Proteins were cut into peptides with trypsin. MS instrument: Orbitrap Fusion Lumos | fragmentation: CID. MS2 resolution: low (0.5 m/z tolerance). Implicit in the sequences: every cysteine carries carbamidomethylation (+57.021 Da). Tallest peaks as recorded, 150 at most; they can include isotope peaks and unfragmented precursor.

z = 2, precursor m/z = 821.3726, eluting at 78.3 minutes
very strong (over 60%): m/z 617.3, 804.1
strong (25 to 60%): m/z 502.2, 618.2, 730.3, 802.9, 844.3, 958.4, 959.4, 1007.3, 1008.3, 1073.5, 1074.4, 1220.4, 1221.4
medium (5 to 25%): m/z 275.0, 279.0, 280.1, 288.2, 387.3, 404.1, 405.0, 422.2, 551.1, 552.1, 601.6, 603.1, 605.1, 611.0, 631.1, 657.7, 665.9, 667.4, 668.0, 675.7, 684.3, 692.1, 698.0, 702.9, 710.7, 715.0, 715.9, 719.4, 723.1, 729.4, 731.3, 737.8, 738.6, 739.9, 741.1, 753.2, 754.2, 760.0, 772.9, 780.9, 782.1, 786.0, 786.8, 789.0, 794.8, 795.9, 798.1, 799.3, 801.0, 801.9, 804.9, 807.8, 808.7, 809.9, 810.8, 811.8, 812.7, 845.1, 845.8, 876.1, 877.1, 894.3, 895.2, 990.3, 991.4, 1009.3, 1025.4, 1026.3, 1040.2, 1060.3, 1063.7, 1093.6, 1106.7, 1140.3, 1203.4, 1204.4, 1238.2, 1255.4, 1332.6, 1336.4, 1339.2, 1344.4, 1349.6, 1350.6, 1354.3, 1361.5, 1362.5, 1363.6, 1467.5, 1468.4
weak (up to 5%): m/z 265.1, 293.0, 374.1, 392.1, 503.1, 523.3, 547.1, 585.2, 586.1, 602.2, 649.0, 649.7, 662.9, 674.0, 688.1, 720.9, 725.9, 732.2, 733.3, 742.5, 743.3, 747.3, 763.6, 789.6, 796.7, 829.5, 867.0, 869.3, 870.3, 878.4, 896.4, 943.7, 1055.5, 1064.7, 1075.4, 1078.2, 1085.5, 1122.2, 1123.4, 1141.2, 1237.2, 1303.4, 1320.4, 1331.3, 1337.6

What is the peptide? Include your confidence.
EYEFDNNIDDVIR (confidence 99%)

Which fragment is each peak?
288.2 (y2 +IR); 387.3 (y3 +V); 502.2 (y4 +D); 617.3 (y5 +D); 730.3 (y6 +I); 844.3 (y7 +N); 958.4 (y8 +N); 1073.5 (y9 +D); 1220.4 (y10 +F); 611.0 (y10^2); 1349.6 (y11 +E); 293.0 (b2 +EY); 798.1 (b6); 1025.4 (b8 +NI); 1140.3 (b9 +D); 1255.4 (b10 +D); 1354.3 (b11 +V); 1467.5 (b12 +I); 275.0 (b2-18); 404.1 (b3-18); 551.1 (b4-18); 894.3 (b7-18); 1007.3 (b8-18); 1123.4 (b9-17); 1336.4 (b11-18); 265.1 (a2); 503.1 (y4 13C); 618.2 (y5 13C); 731.3 (y6 13C); 895.2 (b7-18 13C); 959.4 (y8 13C); 1008.3 (b8-18 13C); 1026.3 (b8 13C); 1141.2 (b9 13C); 1221.4 (y10 13C)

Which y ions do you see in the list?
y2, y3, y4, y5, y6, y7, y8, y9, y10 and y11.